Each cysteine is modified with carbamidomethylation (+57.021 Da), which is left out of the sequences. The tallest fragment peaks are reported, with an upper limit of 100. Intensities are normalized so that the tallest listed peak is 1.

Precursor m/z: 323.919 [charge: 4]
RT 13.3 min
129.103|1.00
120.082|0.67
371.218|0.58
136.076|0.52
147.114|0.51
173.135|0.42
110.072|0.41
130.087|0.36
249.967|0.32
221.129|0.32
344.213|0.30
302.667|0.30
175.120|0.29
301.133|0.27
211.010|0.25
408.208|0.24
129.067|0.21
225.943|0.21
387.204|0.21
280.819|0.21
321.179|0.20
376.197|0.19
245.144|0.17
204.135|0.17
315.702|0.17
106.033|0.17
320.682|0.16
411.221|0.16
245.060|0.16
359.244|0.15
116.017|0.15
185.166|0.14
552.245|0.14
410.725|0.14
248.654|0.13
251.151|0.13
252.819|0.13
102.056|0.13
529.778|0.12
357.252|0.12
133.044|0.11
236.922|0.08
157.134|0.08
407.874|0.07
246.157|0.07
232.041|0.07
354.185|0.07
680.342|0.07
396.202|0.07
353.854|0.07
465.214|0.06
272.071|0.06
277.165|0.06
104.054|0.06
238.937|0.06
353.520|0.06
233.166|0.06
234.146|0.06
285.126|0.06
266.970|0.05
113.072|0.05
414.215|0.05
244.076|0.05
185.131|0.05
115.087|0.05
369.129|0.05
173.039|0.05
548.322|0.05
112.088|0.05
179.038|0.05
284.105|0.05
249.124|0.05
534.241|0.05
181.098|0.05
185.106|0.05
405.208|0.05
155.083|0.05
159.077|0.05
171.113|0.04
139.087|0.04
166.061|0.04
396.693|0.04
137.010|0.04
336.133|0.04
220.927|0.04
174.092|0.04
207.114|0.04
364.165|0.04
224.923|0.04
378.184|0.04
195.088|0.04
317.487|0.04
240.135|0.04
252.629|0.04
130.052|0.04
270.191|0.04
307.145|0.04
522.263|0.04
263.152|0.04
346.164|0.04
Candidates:
  AYHLQKSTCGK (0.99)
Modifications: only the fixed ones
Calculated mass: 1291.6343 Da
Matched intensity: 28%
Bonds covered: 8 of 10
Neutral mass: 1291.647 Da
Stretches of unproven order: H3-Q5
Identified fragments:
- imm H, 110.072
- y1-H2O, 129.103
- y1-NH3, 130.087
- imm C(cam), 133.044
- imm Y, 136.076
- y1, 147.114
- y2, 204.135
- a2, 207.114
- y9^3+, 353.520
- y9^3+ isotope, 353.854
- y9^3+ 2nd isotope, 354.185
- y3, 364.165
- y10^3+, 407.874
- y4, 465.214
- y9^2+, 529.778
- y5-H2O, 534.241
- y5, 552.245
- y6, 680.342

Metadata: Taxon: Homo sapiens. Sample details: method: Q Exactive, LC-MS/MS. The protease here was trypsin. Fragmentation used: HCD.